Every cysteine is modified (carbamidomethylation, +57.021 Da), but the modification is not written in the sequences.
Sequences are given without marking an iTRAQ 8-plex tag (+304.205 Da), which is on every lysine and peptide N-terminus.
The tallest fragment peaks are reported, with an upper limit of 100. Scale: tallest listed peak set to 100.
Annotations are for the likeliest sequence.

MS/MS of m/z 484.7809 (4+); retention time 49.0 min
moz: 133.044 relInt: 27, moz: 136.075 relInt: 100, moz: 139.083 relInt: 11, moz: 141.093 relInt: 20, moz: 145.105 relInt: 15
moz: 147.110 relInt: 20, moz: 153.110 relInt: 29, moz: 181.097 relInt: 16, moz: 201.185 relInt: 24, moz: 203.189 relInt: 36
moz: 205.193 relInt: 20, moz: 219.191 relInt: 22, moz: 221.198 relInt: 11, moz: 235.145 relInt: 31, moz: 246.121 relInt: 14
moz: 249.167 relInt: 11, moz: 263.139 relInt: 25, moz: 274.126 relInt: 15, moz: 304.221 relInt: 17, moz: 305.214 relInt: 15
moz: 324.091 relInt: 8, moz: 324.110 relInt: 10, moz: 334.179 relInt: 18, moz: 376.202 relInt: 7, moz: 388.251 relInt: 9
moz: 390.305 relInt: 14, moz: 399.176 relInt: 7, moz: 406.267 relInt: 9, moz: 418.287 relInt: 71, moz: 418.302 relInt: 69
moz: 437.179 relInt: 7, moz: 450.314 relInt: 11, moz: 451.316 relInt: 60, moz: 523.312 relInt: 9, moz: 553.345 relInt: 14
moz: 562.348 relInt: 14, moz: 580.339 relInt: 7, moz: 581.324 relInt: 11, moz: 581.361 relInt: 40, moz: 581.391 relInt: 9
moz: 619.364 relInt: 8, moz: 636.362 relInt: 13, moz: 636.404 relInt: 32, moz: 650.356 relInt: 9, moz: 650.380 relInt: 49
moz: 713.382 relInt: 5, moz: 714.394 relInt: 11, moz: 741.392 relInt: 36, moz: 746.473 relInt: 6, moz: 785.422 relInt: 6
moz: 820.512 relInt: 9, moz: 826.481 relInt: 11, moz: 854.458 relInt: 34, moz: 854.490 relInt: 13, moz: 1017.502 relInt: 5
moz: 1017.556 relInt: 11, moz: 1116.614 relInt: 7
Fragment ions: 451.316 [y1], 636.404 [y3], 820.512 [y5], 418.302 [b1], 581.361 [b2], 741.392 [b3], 854.490 [b4], 1017.556 [b5], 1116.614 [b6], 562.348 [y2-NH3], 619.364 [y3-NH3], 390.305 [a1], 713.382 [a3], 826.481 [a4], 334.179 [internal YVA], 133.044 [C(cam) immonium], 136.075 [Y immonium], 305.214 [intact tag]
Assignment: LYCIYVAIGQK, almost certain, 99%
Formula: C76[13C]14H146N20[15N]2O22S
Theoretical neutral mass: 1935.1113 Da
Mass error: -8.7 ppm
Intensity explained: 43%
Cleavages seen: 8 of 10
Source protein: ATP synthase subunit alpha (ATP5F1A, A0ABI7YD11)
Protein's organism: Felis catus
Measured neutral mass: 1935.094 Da
Residues the ladder does not order: A7-I8, G9-Q10

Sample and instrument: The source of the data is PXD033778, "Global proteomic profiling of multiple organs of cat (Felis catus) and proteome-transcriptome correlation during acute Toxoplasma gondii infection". The biological material was derived from Felis catus. Experimental condition: time: 7 days post-infection. Proteins were digested with trypsin. Data were collected on TripleTOF 5600.